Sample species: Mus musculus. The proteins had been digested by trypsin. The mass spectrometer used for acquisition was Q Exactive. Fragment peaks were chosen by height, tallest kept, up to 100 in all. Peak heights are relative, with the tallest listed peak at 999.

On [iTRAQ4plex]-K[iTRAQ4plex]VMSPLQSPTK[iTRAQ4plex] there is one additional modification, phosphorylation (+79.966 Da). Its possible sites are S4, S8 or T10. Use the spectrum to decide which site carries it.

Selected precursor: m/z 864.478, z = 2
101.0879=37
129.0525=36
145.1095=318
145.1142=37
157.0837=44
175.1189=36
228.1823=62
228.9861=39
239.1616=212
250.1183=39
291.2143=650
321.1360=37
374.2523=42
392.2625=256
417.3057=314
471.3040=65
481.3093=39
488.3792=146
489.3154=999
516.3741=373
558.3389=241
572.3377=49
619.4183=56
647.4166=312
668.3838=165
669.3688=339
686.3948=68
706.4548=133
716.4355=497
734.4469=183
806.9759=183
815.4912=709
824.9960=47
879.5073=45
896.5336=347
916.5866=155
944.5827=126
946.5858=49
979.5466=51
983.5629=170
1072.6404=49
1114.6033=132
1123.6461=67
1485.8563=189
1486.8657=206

Checked against y2+ at 392.2625 and y3+ at 489.3154: S8 fits, no fit for T10. Placement on S8 fits b4+ at 734.4469, b6+ at 944.5827 and b7+ at 1072.6404; placement on S4 does not. The site turns out to be S8: [iTRAQ4plex]-K[iTRAQ4plex]VMSPLQS[Phospho]PTK[iTRAQ4plex].

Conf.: near certain, 99%
Annotated peaks:
- y3+, 489.3154
- prec-H3PO4++, 815.4912
- y1+, 291.2143
- b4-H2O+, 716.4355
- b2+, 516.3741
- y7-H3PO4+, 896.5336
- intact tag, 145.1095
- b1+, 417.3057
- b3+, 647.4166
- y2+, 392.2625
- y4-H3PO4+, 558.3389
- b4+, 734.4469
- y8-H3PO4+, 983.5629
- a6+, 916.5866
- a2+, 488.3792
- a4+, 706.4548
- y9-H3PO4+, 1114.6033
- b6+, 944.5827
- y5-H3PO4+, 686.3948
- y3-H2O+, 471.3040
- a3+, 619.4183
- b7+, 1072.6404
- y2-H2O+, 374.2523